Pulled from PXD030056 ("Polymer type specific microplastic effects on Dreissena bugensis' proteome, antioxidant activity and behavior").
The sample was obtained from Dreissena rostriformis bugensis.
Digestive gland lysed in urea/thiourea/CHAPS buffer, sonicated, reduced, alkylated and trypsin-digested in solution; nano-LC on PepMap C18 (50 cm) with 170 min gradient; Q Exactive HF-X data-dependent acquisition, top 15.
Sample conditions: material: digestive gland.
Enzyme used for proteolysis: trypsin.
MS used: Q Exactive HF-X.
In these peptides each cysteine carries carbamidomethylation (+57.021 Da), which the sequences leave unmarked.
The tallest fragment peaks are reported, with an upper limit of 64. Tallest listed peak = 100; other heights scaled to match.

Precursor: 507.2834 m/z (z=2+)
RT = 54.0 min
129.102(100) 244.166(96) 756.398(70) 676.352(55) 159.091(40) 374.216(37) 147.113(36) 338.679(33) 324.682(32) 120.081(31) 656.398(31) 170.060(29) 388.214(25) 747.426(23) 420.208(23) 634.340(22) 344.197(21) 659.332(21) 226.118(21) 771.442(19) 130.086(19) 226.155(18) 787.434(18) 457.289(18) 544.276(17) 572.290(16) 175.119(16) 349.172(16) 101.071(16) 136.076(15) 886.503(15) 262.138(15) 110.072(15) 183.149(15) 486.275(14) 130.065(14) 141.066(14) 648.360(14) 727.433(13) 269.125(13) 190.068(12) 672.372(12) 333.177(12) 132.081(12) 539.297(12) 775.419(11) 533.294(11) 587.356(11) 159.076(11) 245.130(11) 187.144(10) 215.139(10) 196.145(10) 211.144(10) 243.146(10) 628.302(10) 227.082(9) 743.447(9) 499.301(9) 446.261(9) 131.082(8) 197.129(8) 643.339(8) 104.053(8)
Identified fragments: {"147.113": "y1", "262.138": "y2", "333.177": "y3", "446.261": "y4", "656.398": "y6", "727.433": "y7", "159.076": "b2", "129.102": "y1-H2O", "130.086": "y1-NH3", "141.066": "b2-H2O", "269.125": "b3-H2O", "131.082": "a2", "101.071": "imm(Q)"}
Likeliest peptide: GTQAPLLADK
Conf.: highly likely
Also possible: none
Modified residues: none
Monoisotopic mass: 1012.5553 Da
Error: -3.0 ppm
Explained intensity: 22%
Cleavages seen: 7 of 9
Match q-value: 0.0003
Probable co-eluting peptide: GPIRDHVITIASDK (3+, m/z 507.95): y3 349.172, y4 420.208, y5 533.294, b5 539.297, y6 634.340, b6 676.352, y7 747.426, b7 775.419